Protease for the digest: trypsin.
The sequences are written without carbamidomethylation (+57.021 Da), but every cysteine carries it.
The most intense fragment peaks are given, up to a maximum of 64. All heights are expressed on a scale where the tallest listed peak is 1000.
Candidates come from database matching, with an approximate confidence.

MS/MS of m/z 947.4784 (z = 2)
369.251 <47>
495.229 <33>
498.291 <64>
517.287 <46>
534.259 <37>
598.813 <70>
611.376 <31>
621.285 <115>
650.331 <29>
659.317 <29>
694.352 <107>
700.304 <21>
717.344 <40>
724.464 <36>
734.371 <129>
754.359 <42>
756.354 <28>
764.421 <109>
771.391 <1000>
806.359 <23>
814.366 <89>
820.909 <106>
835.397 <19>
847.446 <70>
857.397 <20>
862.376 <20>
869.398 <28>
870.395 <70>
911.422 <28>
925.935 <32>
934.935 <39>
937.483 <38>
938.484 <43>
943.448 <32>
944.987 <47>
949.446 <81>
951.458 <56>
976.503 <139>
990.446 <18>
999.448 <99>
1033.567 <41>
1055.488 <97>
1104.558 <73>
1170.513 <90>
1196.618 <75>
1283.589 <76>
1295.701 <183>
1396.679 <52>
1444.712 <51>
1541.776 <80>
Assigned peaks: 754.359 y6 | 869.398 y7 | 1055.488 y8 | 1170.513 y9 | 1283.589 y10 | 1396.679 y11 | 369.251 b3 | 498.291 b4 | 611.376 b5 | 724.464 b6 | 938.484 precursor-H2O²⁺
First choice: K[+56.0262]ALELLDWDESYLSR 0.90
Modified residues: propionylation on K1
Mass error: -5.1 ppm
Bond coverage: 7 of 14
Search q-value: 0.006
Observed mass: 1892.942 Da
Order not shown by the fragments: K1-L3, E10-R15